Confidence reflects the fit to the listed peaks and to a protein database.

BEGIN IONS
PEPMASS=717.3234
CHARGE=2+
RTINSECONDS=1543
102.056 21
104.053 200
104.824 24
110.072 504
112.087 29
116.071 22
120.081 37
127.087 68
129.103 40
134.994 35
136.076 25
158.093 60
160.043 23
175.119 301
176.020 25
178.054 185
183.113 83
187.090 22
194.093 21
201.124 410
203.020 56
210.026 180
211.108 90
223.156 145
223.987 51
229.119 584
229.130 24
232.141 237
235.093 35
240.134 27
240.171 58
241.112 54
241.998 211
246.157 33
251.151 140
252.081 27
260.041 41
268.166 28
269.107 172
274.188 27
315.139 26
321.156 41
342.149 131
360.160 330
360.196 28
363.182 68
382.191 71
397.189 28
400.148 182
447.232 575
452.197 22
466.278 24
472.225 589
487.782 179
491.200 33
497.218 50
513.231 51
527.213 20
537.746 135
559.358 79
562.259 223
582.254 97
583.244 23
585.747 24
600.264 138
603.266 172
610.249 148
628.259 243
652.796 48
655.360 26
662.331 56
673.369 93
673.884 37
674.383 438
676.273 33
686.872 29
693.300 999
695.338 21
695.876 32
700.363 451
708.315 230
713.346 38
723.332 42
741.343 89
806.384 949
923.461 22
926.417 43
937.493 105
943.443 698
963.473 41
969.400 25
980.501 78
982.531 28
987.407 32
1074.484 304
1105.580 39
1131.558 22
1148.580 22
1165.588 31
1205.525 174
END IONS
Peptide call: EVMMHIMDSNAR
Estimated probability: 0.99
Precursor error: +4.3 ppm | Share of listed intensity explained: 72% | Backbone bonds with an ion: 11 of 11 | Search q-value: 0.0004 | Source protein: Plastocyanin-like domain-containing protein (NITINOP_0723, A0A0S4KVS0) | Organism: Candidatus Nitrospira | Order not fixed by the main ion series: none
Annotation: 693.300 -> y6; 806.384 -> y7; 943.443 -> y8; 472.225 -> y8^2; 229.119 -> b2; 447.232 -> y4; 110.072 -> H immonium; 201.124 -> a2; 360.160 -> b3; 1074.484 -> y9; 175.119 -> y1; 628.259 -> b5; 708.315 -> prec-H2O^2; 562.259 -> y5; 104.053 -> M immonium; 400.148 -> internal-MMH; 1205.525 -> y10; 603.266 -> y10^2; 269.107 -> internal-MH; 610.249 -> b5-H2O; 223.156 -> internal-HI-CO; 251.151 -> internal-HI; 600.264 -> a5; 537.746 -> y9^2; 342.149 -> b3-H2O; 211.108 -> b2-H2O; 741.343 -> b6; 382.191 -> internal-MHI; 158.093 -> y1-NH3; 241.112 -> internal-MH-CO; 513.231 -> internal-MMHI; 497.218 -> internal-HIMD; 652.796 -> y11^2; 926.417 -> y8-NH3; 723.332 -> b6-H2O; 713.346 -> a6; 491.200 -> b4; 246.157 -> y2; 676.273 -> y6-NH3; 987.407 -> b8; 112.087 -> R-NH3 immonium; 360.196 -> y3; 969.400 -> b8-H2O; 229.130 -> y2-NH3; 585.747 -> b10-H2O^2; 102.056 -> a1

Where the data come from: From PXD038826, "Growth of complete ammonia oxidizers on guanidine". Biological source: Candidatus Nitrospira inopinata. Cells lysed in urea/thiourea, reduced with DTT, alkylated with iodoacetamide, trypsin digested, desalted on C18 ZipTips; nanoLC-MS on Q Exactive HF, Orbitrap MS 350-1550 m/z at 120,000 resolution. Digestion of the proteins employed trypsin. Instrument: Q Exactive HF; fragmentation: HCD.